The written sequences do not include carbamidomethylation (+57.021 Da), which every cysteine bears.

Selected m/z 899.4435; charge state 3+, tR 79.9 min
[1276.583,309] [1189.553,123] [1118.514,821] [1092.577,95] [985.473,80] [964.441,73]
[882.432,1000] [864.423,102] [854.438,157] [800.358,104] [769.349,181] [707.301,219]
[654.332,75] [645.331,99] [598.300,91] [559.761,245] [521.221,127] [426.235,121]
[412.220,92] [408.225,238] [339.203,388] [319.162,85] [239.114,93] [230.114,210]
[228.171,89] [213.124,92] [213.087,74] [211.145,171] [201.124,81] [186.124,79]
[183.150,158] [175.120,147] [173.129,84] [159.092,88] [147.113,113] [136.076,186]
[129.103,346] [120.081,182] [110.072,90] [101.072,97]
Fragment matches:
y3: 319.162
y5: 521.221
y6: 707.301
y9: 964.441
y11: 1118.514
y11^2+: 559.761
y12: 1189.553
y13: 1276.583
b2: 239.114
b8: 769.349
b9: 882.432
b11: 1092.577
b13^2+: 654.332
b9-H2O: 864.423
b13-H2O^2+: 645.331
a9: 854.438
internal SI-CO: 173.129
internal IP-CO: 183.150
internal GK: 186.124
internal SI: 201.124
internal IP: 211.145
internal PLQ: 339.203
internal PGSGI: 412.220
internal PLQS: 426.235
internal PGSGIW: 598.300
imm(Q): 101.072
imm(H): 110.072
imm(W): 159.092
Best candidate: THSGLTDGIPLQSISAPGSGIWSDGKD
Est. probability: 90%
Competing matches: n/a
Formula: C116H182N32O42 | Theoretical neutral mass: 2695.3089 Da | Precursor error: -0.1 ppm | Intensity explained: 74% | Bonds covered: 12 of 26 | Protein: CCR4-NOT transcription complex subunit 1 (CNOT1, A5YKK6) | Organism: Homo sapiens

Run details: The sample comes from Homo sapiens. The sample: material: bladder tissue; method: LC-MS/MS, Q Exactive HF. Fragmentation type: HCD.